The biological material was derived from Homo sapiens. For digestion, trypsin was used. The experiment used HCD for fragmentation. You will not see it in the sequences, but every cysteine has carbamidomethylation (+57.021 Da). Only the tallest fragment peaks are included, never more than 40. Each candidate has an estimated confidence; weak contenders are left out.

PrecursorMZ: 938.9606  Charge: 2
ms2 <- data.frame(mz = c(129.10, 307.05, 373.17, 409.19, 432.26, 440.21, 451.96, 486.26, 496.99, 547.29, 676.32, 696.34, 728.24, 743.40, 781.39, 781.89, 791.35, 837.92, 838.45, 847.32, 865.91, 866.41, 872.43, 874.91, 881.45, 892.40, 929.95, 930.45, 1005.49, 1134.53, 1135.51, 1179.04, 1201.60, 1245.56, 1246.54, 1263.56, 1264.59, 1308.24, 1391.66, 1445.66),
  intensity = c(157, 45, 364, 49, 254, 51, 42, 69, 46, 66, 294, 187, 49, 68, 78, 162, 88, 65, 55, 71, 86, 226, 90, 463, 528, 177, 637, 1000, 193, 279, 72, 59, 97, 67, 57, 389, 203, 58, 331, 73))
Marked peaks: 432.26 is y_3+, 547.29 is y_4+, 676.32 is y_5+, 791.35 is y_6+, 892.40 is y_7+, 1005.49 is y_8+, 1134.53 is y_9+, 1263.56 is y_10+, 1391.66 is y_11+, 696.34 is y_11++, 781.39 is y_13++, 837.92 is y_14++, 881.45 is y_15++, 373.17 is b_4+, 486.26 is b_5+, 743.40 is b_7+, 872.43 is b_8+, 1201.60 is b_11+, 1445.66 is b_13+, 865.91 is b_15++, 129.10 is y_1-H2O+, 1245.56 is y_10-H2O+, 1246.54 is y_10-NH3+, 929.95 is parent-H2O++, 930.45 is parent-NH3++
ID: DSLGLKEELTDEDREK
Estimated confidence: 0.99
PTMs: none
Explained intensity: 78%
Species: Homo sapiens